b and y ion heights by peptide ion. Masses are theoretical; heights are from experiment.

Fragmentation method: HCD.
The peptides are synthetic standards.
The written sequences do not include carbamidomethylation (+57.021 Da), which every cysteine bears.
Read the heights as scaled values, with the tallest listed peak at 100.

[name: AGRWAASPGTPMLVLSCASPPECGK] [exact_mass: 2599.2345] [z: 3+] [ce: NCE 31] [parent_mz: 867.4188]
129.066 [4] = b2
147.113 [12] = y1
204.134 [5] = y2
364.165 [14] = y3
478.241 [6] = b10²⁺
526.767 [19] = b11²⁺
590.260 [15] = y5
592.287 [16] = b12²⁺
648.830 [27] = b13²⁺
687.313 [100] = y6
698.364 [17] = b14²⁺
700.353 [26] = b7
754.906 [8] = b15²⁺
774.345 [31] = y7
798.422 [9] = b16²⁺
823.391 [7] = y15²⁺
845.382 [18] = y8
854.427 [7] = b9
878.437 [12] = b17²⁺
955.474 [41] = b10
1005.413 [20] = y9
1092.445 [30] = y10
1183.568 [10] = b12
1205.529 [12] = y11
1395.720 [11] = b14

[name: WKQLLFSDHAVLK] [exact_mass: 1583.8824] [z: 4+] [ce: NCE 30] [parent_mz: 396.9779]
147.113 [67] = y1
222.124 [5] = b3²⁺
260.197 [33] = y2
278.666 [2] = b4²⁺
284.184 [23] = y5²⁺
315.182 [17] = b2
341.698 [14] = y6²⁺
359.265 [12] = y3
385.214 [67] = y7²⁺
430.302 [23] = y4
443.240 [34] = b3
458.748 [100] = y8²⁺
515.290 [11] = y9²⁺
556.324 [41] = b4
567.361 [28] = y5
669.408 [2] = b5
682.388 [25] = y6
769.420 [58] = y7
916.489 [10] = y8
1029.573 [2] = y9

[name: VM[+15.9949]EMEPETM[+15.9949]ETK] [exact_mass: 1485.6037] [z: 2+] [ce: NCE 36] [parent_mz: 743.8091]
147.113 [19] = y1
247.111 [98] = b2
248.160 [49] = y2
376.154 [89] = b3
377.203 [20] = y3
426.194 [3] = y7²⁺
507.194 [11] = b4
524.238 [15] = y4
625.286 [25] = y5
636.237 [2] = b5
754.329 [6] = y6
851.382 [100] = y7
980.424 [16] = y8
1111.465 [19] = y9
1240.507 [25] = y10

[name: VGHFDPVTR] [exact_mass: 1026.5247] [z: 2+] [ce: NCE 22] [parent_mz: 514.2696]
175.119 [2] = y1
294.156 [22] = b3
294.161 [22] = y5²⁺
427.214 [1] = b8²⁺
436.225 [100] = y7²⁺
441.224 [7] = b4
464.735 [31] = y8²⁺
472.288 [37] = y4
556.251 [26] = b5
587.315 [14] = y5
734.383 [29] = y6
752.373 [1] = b7
853.420 [1] = b8
871.442 [1] = y7
928.464 [1] = y8

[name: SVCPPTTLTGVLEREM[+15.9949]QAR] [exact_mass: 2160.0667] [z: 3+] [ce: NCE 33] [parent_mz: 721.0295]
175.119 [10] = y1
187.108 [16] = b2
347.138 [17] = b3
521.250 [2] = y4
602.809 [8] = y10²⁺
653.333 [21] = y11²⁺
709.875 [7] = y12²⁺
760.398 [18] = y13²⁺
810.922 [17] = y14²⁺
859.449 [75] = y15²⁺
907.975 [100] = y16²⁺
957.471 [5] = b9
987.990 [19] = y17²⁺

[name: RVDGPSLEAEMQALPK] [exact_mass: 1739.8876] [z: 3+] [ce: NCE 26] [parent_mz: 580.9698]
147.113 [9] = y1
244.166 [100] = y2
256.177 [1] = b2
263.143 [1] = b5²⁺
306.659 [4] = b6²⁺
344.197 [5] = y6²⁺
357.250 [18] = y3
363.201 [5] = b7²⁺
371.204 [8] = b3
408.718 [1] = y7²⁺
427.722 [27] = b8²⁺
428.225 [20] = b4
428.287 [14] = y4
444.236 [6] = y8²⁺
463.241 [12] = b9²⁺
525.278 [1] = b5
527.762 [14] = b10²⁺
556.345 [25] = y5
593.282 [7] = b11²⁺
612.310 [62] = b6
657.311 [10] = b12²⁺
687.386 [48] = y6
692.830 [32] = b13²⁺
725.394 [70] = b7
749.372 [5] = b14²⁺
816.428 [46] = y7
854.437 [53] = b8
887.466 [61] = y8
925.474 [19] = b9
1016.508 [23] = y9
1054.516 [22] = b10
1185.557 [4] = b11
1384.653 [2] = b13

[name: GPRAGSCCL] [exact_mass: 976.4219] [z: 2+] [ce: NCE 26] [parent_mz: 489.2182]
132.102 [18] = y1
155.081 [1] = b2
263.640 [1] = b6²⁺
292.133 [56] = y2
311.183 [9] = b3
343.656 [25] = b7²⁺
382.220 [4] = b4
423.671 [43] = b8²⁺
439.241 [8] = b5
452.163 [7] = y3
460.707 [1] = y8²⁺
526.273 [22] = b6
539.195 [1] = y4
667.254 [4] = y6
686.304 [100] = b7
823.355 [3] = y7
846.335 [41] = b8

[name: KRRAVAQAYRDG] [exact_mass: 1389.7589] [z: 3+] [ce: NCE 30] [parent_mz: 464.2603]
191.066 [17] = y2
221.156 [15] = b3²⁺
256.674 [17] = b4²⁺
306.209 [14] = b5²⁺
341.727 [32] = b6²⁺
347.167 [14] = y3
405.756 [20] = b7²⁺
441.275 [56] = b8²⁺
510.231 [37] = y4
522.807 [36] = b9²⁺
553.789 [32] = y10²⁺
581.268 [100] = y5
709.326 [59] = y6
780.363 [38] = y7
879.432 [15] = y8
950.469 [10] = y9

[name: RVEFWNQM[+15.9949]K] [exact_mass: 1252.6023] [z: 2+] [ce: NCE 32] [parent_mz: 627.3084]
147.113 [34] = y1
256.177 [10] = b2
294.148 [42] = y2
359.687 [19] = b5²⁺
385.219 [46] = b3
416.709 [25] = b6²⁺
422.207 [5] = y3
480.738 [20] = b7²⁺
532.288 [70] = b4
536.250 [14] = y4
554.256 [7] = b8²⁺
718.367 [81] = b5
722.329 [4] = y5
832.410 [100] = b6
869.397 [5] = y6
960.469 [86] = b7
1097.508 [2] = y8
1107.504 [11] = b8

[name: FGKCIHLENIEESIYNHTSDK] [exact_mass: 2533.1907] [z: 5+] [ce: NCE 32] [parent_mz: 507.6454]
147.113 [12] = y1
205.097 [3] = b2
262.140 [3] = y2
294.143 [4] = y5²⁺
326.494 [2] = y8³⁺
333.192 [1] = b3
349.172 [7] = y3
351.164 [4] = y6²⁺
372.187 [5] = b6²⁺
428.729 [6] = b7²⁺
432.696 [29] = y7²⁺
450.219 [8] = y4
489.238 [14] = y8²⁺
493.250 [18] = b8²⁺
532.754 [24] = y9²⁺
550.271 [100] = b9²⁺
587.278 [10] = y5
597.275 [17] = y10²⁺
606.307 [4] = b5
606.813 [30] = b10²⁺
661.797 [2] = y11²⁺
671.335 [10] = b11²⁺
701.321 [15] = y6
864.385 [22] = y7
977.469 [2] = y8
985.492 [2] = b8
1064.501 [2] = y9
1099.535 [3] = b9

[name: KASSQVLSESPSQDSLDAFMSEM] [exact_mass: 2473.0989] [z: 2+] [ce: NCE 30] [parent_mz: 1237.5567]
150.058 [5] = y1
200.139 [4] = b2
279.101 [8] = y2
287.171 [5] = b3
366.133 [30] = y3
374.203 [4] = b4
497.173 [27] = y4
502.262 [11] = b5
601.330 [60] = b6
644.242 [20] = y5
714.414 [100] = b7
715.279 [4] = y6
722.849 [5] = b14²⁺
766.365 [10] = b15²⁺
801.446 [29] = b8
822.907 [5] = b16²⁺
880.421 [35] = b17²⁺
915.939 [44] = b18²⁺
930.489 [67] = b9
943.390 [5] = y8
989.474 [31] = b19²⁺
1017.521 [83] = b10
1030.422 [6] = y9
1054.994 [6] = b20²⁺
1098.510 [5] = b21²⁺
1201.606 [9] = b12
1329.664 [10] = b13
1444.691 [5] = b14
1457.592 [12] = y13

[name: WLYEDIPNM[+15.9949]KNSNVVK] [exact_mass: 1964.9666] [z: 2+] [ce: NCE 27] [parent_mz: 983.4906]
300.171 [26] = b2
463.234 [11] = b3
630.342 [11] = y11²⁺
707.304 [31] = b5
820.388 [24] = b6
833.909 [36] = y14²⁺
890.451 [9] = y15²⁺
1146.594 [100] = y10
1259.678 [9] = y11
1374.705 [19] = y12
1503.747 [11] = y13